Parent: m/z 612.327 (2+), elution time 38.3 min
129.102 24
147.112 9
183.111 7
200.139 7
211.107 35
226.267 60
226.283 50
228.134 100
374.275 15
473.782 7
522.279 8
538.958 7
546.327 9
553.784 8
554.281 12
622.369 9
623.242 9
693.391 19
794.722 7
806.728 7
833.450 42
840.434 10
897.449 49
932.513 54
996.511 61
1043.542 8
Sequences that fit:
1. VQVGM[+15.9949]FGDVKK - 0.99
Monoisotopic mass: 1222.6380 Da | From protein: Uncharacterized protein (CHLRE_01g004450v5, A0A2K3E4Y0) | Residues: 91-101 | Measured neutral mass: 1222.639 Da | Stretches of unproven order: V1-Q2, G7-D8, V9-K10
Ion assignments: 147.112 = y1 +K | 374.275 = y3 +VK | 546.327 = y5 +GD | 693.391 = y6 +F | 840.434 = y7 +M[+15.9949] | 897.449 = y8 +G | 996.511 = y9 +V | 228.134 = b2 +VQ | 129.102 = y1-H2O | 833.450 = y8-CH4SO | 932.513 = y9-CH4SO | 553.784 = y10-H2O(2+) | 554.281 = y10-NH3(2+) | 211.107 = b2-NH3 | 200.139 = a2

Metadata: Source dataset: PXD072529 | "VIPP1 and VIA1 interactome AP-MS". Species listed for the study: Synechocystis sp. PCC 6803 and Chlamydomonas reinhardtii. Sample conditions: extract: co-immunoprecipitation eluate, in-gel trypsin digest. enzyme=trypsin. Precursor fragmentation: HCD.